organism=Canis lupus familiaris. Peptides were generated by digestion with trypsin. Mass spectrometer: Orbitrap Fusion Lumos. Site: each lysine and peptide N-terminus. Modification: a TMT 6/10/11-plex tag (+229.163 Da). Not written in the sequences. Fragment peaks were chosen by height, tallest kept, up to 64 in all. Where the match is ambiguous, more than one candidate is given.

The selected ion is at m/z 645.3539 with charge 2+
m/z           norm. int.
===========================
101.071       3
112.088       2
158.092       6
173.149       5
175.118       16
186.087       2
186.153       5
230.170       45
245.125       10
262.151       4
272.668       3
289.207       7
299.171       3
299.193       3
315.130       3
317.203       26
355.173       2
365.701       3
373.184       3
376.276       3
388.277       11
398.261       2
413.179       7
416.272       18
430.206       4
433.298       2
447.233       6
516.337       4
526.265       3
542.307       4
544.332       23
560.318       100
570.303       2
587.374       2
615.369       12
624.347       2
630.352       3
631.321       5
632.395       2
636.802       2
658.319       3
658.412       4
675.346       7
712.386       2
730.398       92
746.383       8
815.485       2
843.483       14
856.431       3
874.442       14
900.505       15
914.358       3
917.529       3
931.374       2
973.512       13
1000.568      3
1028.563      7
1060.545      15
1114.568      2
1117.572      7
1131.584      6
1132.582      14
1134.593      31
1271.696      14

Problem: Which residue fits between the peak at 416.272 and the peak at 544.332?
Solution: The step is 128.060; glutamine (Q) has residue mass 128.059 and matches it.

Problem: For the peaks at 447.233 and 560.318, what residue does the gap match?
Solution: Gap: 113.085 | Match: leucine or isoleucine (L/I) | Residue mass: 113.084

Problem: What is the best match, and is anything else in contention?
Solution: SVQADLGQSR [99%]

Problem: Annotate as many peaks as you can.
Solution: 560.318 [y5] | 730.398 [b5] | 230.170 [tag ion] | 317.203 [b1] | 544.332 [b3] | 416.272 [b2] | 175.118 [y1] | 900.505 [b7] | 874.442 [y8] | 843.483 [b6] | 973.512 [y9] | 615.369 [b4] | 388.277 [a2] | 245.125 [y2-NH3] | 746.383 [y7] | 289.207 [a1] | 675.346 [y6] | 1028.563 [b8] | 447.233 [y4] | 158.092 [y1-NH3] | 516.337 [a3] | 262.151 [y2] | 430.206 [y4-NH3] | 542.307 [y5-H2O] | 299.171 [int VQA] | 1000.568 [a8] | 315.130 [int QAD] | 373.184 [y3-NH3] | 856.431 [y8-H2O] | 658.319 [y6-NH3] | 101.071 [immonium Q] | 815.485 [a6] | 587.374 [a4] | 712.386 [b5-H2O] | 398.261 [b2-H2O] | 112.088 [immonium R-NH3] | 186.087 [int GQ]